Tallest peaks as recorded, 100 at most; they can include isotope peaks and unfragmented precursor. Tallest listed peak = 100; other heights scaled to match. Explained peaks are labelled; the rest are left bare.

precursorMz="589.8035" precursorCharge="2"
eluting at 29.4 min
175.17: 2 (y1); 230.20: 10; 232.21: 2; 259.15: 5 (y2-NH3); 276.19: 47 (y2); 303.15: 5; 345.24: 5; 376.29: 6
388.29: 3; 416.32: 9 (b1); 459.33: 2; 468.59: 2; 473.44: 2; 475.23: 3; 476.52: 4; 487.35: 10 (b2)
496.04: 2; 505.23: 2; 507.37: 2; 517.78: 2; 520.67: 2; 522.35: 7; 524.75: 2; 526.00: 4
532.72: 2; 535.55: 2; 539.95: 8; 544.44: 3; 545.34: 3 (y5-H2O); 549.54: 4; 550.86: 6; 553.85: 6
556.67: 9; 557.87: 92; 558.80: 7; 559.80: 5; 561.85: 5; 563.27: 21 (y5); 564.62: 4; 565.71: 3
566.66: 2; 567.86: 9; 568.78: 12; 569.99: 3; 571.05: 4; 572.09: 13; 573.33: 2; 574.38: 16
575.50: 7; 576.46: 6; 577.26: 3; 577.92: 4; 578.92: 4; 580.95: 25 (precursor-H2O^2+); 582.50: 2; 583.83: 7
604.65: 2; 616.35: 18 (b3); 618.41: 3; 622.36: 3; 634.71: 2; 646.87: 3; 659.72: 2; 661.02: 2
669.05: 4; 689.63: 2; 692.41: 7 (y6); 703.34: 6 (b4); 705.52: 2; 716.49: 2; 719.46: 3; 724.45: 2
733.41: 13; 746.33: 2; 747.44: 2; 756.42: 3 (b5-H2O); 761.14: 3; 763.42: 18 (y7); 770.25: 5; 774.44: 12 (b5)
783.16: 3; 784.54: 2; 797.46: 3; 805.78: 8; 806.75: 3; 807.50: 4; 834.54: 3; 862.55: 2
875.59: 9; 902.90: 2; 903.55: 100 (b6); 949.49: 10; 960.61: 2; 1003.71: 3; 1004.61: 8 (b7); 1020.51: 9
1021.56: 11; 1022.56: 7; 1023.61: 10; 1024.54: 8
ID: [+229.1629]-WAESAETR (confidence 0.99)
Molecular formula: C48[13C]4H80N13[15N]O17
Bond coverage: 7 of 7
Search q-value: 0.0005
Taxon: Homo sapiens

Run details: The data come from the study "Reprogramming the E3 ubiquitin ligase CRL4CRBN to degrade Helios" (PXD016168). The sample material stems from Homo sapiens. The sample: run type: fraction series; strain: Jurkat; material: cells; health: T-cell acute lymphoblastic leukemia cell line; time: 4 hours; tmt channels: vehicle (DMSO) x3, ALV1 1 µM, ALV2 1 µM; fraction: 24. The protease here was trypsin. Instrument and fragmentation method: Orbitrap Fusion Lumos, CID. Fragments were measured at unit resolution, so match them within 0.5 m/z.